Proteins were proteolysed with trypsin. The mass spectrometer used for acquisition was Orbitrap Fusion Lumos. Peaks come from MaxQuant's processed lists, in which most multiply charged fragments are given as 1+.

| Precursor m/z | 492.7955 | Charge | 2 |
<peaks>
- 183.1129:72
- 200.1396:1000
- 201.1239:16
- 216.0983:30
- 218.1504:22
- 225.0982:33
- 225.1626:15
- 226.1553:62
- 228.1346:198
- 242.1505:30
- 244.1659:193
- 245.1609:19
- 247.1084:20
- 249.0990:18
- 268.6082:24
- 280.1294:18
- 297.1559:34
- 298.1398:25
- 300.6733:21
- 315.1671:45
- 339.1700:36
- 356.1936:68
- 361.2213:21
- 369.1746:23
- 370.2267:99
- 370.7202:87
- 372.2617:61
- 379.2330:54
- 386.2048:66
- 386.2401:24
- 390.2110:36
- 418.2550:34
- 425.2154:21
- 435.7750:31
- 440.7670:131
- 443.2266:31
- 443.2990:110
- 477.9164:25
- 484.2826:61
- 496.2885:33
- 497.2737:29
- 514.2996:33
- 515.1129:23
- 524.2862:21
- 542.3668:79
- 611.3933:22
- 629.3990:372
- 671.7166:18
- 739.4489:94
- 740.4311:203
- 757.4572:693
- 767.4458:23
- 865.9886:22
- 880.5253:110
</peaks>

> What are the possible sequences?
NIQSVAKPK [0.99]

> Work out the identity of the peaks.
244.1659,y2
372.2617,y3
443.2990,y4
542.3668,y5
629.3990,y6
757.4572,y7
379.2330,y7^2
435.7750,y8^2
228.1346,b2
356.1936,b3
443.2266,b4
226.1553,y2-H2O
611.3933,y6-H2O
739.4489,y7-H2O
740.4311,y7-NH3
370.2267,y7-H2O^2
370.7202,y7-NH3^2
339.1700,b3-NH3
425.2154,b4-H2O
524.2862,b5-H2O
200.1396,a2
484.2826,precursor-NH3^2
216.0983,int. QS
242.1505,int. IQ
297.1559,int. QSV-H2O
315.1671,int. QSV
386.2048,int. QSVA
386.2401,int. SVAK

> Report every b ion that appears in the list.
b2, b3 and b4.

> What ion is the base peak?
m/z 200.1396 is assigned as a2, that is, the first 2 residues (NI), charge 1+, minus CO.

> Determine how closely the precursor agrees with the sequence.
Computed m/z 492.7955, giving +0.1 ppm error.

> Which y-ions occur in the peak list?
y2, y3, y4, y5, y6, y7 and y8.